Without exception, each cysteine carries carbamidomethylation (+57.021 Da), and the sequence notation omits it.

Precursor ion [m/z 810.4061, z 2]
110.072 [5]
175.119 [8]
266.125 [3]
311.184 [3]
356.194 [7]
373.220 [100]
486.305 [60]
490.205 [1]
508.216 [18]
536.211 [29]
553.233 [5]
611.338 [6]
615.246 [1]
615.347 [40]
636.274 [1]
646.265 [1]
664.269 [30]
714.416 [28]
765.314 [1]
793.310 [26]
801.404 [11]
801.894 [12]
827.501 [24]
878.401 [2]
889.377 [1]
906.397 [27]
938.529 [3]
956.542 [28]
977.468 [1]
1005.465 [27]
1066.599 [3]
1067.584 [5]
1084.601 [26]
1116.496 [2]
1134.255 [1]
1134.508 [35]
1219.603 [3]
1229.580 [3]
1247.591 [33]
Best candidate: [Gln->pyro-Glu]-QATDHQELVEIPTR, high
Mods: cyclisation to pyroglutamate on the N-terminus
Elemental formula: C69H110N20O25
Mass error: +1.6 ppm
Intensity explained: 98%
Cleavages seen: 9 of 13
Protein match: Mitotic interactor and substrate of PLK1 (MISP, Q8IVT2)
Species: Homo sapiens
Observed mass: 1618.798 Da
Matched peaks: 175.119: y1 | 373.220: y3 | 486.305: y4 | 615.347: y5 | 714.416: y6 | 827.501: y7 | 956.542: y8 | 1084.601: y9 | 611.338: y10^2 | 536.211: b5 | 664.269: b6 | 793.310: b7 | 906.397: b8 | 1005.465: b9 | 1134.508: b10 | 1247.591: b11 | 356.194: y3-NH3 | 938.529: y8-H2O | 1066.599: y9-H2O | 1067.584: y9-NH3 | 646.265: b6-H2O | 889.377: b8-NH3 | 1116.496: b10-H2O | 1229.580: b11-H2O | 508.216: a5 | 636.274: a6 | 765.314: a7 | 878.401: a8 | 977.468: a9 | 1219.603: a11 | 801.404: precursor-H2O^2 | 801.894: precursor-NH3^2 | 266.125: internal HQ | 110.072: immonium H

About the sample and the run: The analysed material came from Homo sapiens. Protease for the digest: trypsin. MS/MS fragmentation: HCD.